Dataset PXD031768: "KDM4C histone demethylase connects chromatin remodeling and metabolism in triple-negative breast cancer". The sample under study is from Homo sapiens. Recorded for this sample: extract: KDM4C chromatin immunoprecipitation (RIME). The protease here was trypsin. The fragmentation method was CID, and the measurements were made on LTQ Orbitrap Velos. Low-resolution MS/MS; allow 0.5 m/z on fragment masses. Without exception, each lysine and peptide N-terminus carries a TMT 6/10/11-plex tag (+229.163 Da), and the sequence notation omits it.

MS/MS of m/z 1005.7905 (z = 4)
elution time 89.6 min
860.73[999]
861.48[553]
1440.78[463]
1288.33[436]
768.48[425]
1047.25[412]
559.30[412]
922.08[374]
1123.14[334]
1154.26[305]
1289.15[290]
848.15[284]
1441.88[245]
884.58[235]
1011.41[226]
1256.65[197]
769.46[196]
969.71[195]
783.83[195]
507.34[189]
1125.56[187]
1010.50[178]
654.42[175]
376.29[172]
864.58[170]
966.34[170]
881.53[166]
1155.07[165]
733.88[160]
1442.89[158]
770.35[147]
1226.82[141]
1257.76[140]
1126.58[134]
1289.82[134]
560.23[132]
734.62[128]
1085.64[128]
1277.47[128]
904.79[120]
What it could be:
1) DVDAAYMNKVELEAKVDALMDEINFMK with an M+1 precursor, good
Modifications: only the fixed ones
Elemental formula: C167[13C]16H296N36[15N]4O53S3
Bonds covered: 13 of 26
Organism: Homo sapiens
Precursor neutral mass: 4019.133 Da (M+1 peak)
Peak identities:
- 376.29: y1
- 507.34: y2
- 654.42: y3
- 768.48: y4
- 881.53: y5
- 1010.50: y6
- 1125.56: y7
- 1256.65: y8
- 1440.78: y10
- 1277.47: y18++
- 559.30: b3
- 733.88: b9++
- 848.15: b11++
- 904.79: b12++
- 860.73: b17+++
- 922.08: b19+++
- 1047.25: b22+++
- 864.58: b6 or y5-NH3
- 1154.26: y16-H2O++ or y24+++
- 560.23: b3 M+1
- 769.46: y4 M+1
- 1126.58: y7 M+1
- 1257.76: y8 M+1
- 1441.88: y10 M+1